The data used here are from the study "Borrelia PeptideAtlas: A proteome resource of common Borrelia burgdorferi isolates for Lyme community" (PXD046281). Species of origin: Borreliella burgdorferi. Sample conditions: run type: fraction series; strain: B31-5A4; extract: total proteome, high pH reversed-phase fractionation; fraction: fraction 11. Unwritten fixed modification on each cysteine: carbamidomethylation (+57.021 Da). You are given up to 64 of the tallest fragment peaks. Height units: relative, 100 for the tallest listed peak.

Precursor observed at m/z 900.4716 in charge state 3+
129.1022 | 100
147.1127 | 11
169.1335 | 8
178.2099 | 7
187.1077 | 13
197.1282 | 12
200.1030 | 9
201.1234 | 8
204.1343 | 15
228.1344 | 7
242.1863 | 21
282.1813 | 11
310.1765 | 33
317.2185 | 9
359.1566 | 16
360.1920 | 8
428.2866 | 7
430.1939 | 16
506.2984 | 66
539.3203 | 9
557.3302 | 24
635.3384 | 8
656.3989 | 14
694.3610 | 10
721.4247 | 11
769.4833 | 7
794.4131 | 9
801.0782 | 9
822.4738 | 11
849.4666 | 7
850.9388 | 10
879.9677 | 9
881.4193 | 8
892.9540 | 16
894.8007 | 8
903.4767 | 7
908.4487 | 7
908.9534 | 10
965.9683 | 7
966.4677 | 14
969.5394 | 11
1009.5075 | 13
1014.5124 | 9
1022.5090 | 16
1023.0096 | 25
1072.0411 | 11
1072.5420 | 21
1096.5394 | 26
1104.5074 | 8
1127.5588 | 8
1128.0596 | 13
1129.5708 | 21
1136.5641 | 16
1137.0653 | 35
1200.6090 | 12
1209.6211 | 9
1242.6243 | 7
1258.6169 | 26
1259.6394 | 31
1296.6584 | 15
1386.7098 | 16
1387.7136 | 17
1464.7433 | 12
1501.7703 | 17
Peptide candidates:
- VSLKEVLDDNSLKECFTSKPVYK: 0.99
Molecular formula: C120H195N29O39S | Explained intensity: 75%
Labelled peaks:
mz,ion
129.1022,y1-18
147.1127,y1
169.1335,internal-PV-28
187.1077,b2
197.1282,internal-PV
201.1234,internal-SL
242.1863,internal-LK
282.1813,b3-18
310.1765,y2
360.1920,internal-PVY
428.2866,b4
430.1939,internal-DNSL
506.2984,y4
539.3203,b5-18
557.3302,b5
656.3989,b6
721.4247,y6
769.4833,b7
822.4738,y7
850.9388,y14^2+
894.8007,p-17^3+
908.4487,y15^2+
908.9534,y15^2+ 13C
965.9683,y16^2+
966.4677,y16^2+ 13C
969.5394,y8
1022.5090,y17^2+
1023.0096,y17^2+ 13C
1072.0411,y18^2+
1072.5420,y18^2+ 13C
1127.5588,y19-18^2+
1128.0596,y19-17^2+
1129.5708,y9
1136.5641,y19^2+
1137.0653,y19^2+ 13C
1200.6090,b11
1258.6169,y10
1259.6394,y10 13C
1296.6584,b12-17
1386.7098,y11
1387.7136,y11 13C